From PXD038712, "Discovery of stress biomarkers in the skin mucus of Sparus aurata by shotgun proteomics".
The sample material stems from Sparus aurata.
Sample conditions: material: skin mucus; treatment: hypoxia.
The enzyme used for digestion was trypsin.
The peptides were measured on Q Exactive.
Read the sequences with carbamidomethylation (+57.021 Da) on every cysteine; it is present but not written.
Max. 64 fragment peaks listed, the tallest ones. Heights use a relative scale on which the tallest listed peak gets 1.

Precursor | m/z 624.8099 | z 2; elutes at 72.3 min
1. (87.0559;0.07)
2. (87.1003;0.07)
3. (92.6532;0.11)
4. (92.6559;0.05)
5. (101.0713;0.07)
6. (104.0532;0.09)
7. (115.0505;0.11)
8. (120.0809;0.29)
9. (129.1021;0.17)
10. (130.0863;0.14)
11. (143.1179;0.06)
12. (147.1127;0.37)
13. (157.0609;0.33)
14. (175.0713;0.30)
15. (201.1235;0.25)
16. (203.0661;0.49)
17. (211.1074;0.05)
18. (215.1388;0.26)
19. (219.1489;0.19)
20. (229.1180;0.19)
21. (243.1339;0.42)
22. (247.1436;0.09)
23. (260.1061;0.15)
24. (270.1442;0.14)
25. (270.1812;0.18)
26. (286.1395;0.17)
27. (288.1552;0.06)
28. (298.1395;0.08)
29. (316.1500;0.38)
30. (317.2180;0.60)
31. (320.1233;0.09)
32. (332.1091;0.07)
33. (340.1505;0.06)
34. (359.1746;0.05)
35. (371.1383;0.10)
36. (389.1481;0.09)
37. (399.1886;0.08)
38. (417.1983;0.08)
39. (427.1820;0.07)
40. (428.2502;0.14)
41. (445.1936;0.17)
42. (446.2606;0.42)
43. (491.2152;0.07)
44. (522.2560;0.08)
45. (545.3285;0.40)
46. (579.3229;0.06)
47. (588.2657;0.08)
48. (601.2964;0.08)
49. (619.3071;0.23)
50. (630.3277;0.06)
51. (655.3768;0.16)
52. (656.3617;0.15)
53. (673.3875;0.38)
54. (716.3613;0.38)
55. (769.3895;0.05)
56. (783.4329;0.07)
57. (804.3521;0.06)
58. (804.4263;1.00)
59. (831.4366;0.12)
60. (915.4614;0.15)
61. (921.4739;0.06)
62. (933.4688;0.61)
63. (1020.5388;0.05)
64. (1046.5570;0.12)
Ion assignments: 147.1127 [y1 +K]; 317.2180 [y3 +GL]; 446.2606 [y4 +E]; 545.3285 [y5 +V]; 673.3875 [y6 +Q]; 804.4263 [y7 +M]; 933.4688 [y8 +E]; 1046.5570 [y9 +L]; 203.0661 [b2 +SD]; 316.1500 [b3 +L]; 445.1936 [b4 +E]; 129.1021 [y1-H2O]; 130.0863 [y1-NH3]; 428.2502 [y4-H2O]; 655.3768 [y6-H2O]; 656.3617 [y6-NH3]; 915.4614 [y8-H2O]; 298.1395 [b3-H2O]; 427.1820 [b4-H2O]; 175.0713 [a2]; 288.1552 [a3]; 417.1983 [a4]; 201.1235 [internal-DL-CO]; 215.1388 [internal-LE-CO]; 229.1180 [internal-DL]; 243.1339 [internal-LE]; 260.1061 [internal-MQ]; 286.1395 [internal-VEG]; 359.1746 [internal-MQV]; 371.1383 [internal-EMQ-H2O]; 389.1481 [internal-EMQ]; 101.0713 [immonium Q]; 104.0532 [immonium M]
Ranked matches:
1) SDLEMQVEGLK - confident
Mods: none
Elemental formula: C52H89N13O20S
Cleavages seen: 8 of 10
From protein: Keratin 97 (LOC115578798, A0A671TRP5)
Location: 185-195
Measured neutral mass: 1247.605 Da